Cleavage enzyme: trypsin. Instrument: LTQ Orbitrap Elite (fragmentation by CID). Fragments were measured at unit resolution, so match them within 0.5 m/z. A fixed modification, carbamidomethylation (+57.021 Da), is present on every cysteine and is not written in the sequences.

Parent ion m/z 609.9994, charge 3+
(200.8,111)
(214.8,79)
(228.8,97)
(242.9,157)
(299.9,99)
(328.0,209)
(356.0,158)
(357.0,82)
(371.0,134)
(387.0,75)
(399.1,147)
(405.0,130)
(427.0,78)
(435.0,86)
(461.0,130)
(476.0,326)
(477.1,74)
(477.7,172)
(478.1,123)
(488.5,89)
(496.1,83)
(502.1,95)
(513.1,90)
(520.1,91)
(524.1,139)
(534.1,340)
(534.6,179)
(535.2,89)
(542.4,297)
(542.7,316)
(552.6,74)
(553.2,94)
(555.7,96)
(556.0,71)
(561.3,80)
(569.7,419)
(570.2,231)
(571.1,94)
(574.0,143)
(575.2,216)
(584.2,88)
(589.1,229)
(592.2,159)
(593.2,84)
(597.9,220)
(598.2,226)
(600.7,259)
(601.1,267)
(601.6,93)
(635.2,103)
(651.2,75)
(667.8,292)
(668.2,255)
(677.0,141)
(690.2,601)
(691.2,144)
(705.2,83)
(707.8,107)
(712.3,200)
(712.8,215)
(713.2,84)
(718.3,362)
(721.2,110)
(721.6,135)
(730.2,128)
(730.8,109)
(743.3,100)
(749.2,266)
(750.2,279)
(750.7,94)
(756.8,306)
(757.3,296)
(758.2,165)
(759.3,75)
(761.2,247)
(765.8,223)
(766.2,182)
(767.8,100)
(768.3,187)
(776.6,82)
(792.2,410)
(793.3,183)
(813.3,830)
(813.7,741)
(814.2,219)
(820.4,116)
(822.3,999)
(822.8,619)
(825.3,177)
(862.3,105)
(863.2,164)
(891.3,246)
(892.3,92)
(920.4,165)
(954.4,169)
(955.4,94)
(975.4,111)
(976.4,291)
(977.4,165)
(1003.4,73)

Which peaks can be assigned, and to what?
y3 +EEK 405.0, y4 +A 476.0, y5 +I 589.1, y6 +T 690.2, y7 +A 761.2, y9 +EL 1003.4, y9++ 502.1, y13++ 730.2, y14++ +A 765.8, y15++ +L 822.3, b8 825.3, b9 +E 954.4, b9++ 477.7, b10++ +L 534.1, b11++ +A 569.7, b13++ +TI 677.0, b14++ +A 712.3, y3-H2O 387.0, b6-H2O 651.2, y4 isotope 477.1, y6 isotope 691.2, b9 isotope 955.4

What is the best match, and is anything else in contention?
1. ALLAYHGVELATIAEEK | 99%

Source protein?
Homoserine dehydrogenase (A4A59_04735, A0A154IA37, Rhizobium leguminosarum), residues 108 to 124; the same sequence is also encoded elsewhere (other genes: 21).

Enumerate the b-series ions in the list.
b8, b9, b10, b11, b13 and b14.

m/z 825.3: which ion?
The peak at m/z 825.3 is b8: the first 8 residues (ALLAYHGV), charge 1+.